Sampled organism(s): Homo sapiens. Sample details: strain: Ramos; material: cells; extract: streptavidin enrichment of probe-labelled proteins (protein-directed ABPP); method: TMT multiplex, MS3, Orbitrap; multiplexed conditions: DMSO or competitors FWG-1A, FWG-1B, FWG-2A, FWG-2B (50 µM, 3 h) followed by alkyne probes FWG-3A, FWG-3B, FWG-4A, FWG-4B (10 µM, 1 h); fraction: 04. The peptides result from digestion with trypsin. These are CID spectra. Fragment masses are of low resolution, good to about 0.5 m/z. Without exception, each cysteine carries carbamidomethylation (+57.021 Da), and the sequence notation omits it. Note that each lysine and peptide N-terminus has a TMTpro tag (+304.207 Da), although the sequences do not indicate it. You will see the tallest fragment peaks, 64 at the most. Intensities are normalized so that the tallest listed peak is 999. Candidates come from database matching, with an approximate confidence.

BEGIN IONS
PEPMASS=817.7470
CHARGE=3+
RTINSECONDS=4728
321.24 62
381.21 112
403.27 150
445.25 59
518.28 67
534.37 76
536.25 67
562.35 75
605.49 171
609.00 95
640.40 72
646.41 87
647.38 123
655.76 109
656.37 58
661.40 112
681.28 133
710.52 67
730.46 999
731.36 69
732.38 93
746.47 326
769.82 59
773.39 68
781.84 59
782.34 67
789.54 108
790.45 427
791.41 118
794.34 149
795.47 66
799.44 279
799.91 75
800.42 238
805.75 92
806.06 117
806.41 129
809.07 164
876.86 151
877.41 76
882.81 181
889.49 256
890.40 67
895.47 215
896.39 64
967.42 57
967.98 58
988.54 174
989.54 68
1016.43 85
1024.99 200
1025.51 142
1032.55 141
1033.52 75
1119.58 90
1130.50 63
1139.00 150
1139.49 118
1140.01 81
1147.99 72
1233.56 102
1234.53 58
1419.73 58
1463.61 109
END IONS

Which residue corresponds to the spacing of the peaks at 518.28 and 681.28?
Gap: 163.00 | Match: tyrosine (Y) | Residue mass: 163.06

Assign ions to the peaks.
y3+	403.27
y4+	518.28
y5+	681.28
y6+	794.34
y7+	895.47
y8+	1032.55
y9+	1119.58
y10+	1233.56
y12+	1463.61
y12++	732.38
y13++	782.34
b3+	562.35
b4+	661.40
b5+	790.45
b6+	889.49
b7+	988.54
b11+	1419.73
b11++	710.52
b15++	967.98
b16++	1024.99
b18++	1139.00
a3+	534.37
b5+ iso1	791.41
y6+ iso1	795.47
b6+ iso1	890.40
y7+ iso1	896.39
b7+ iso1	989.54
y8+ iso1	1033.52
y10+ iso1	1234.53

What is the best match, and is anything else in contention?
EAGVEVVTENSHTLYDLDR
Confidence: 0.99
Other contenders: none close

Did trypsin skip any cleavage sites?
No, none.

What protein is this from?
Cryptochrome-2 (CRY2, Q49AN0), residues 138 to 156.

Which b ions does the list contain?
b3, b4, b5, b6, b7, b11, b15, b16 and b18.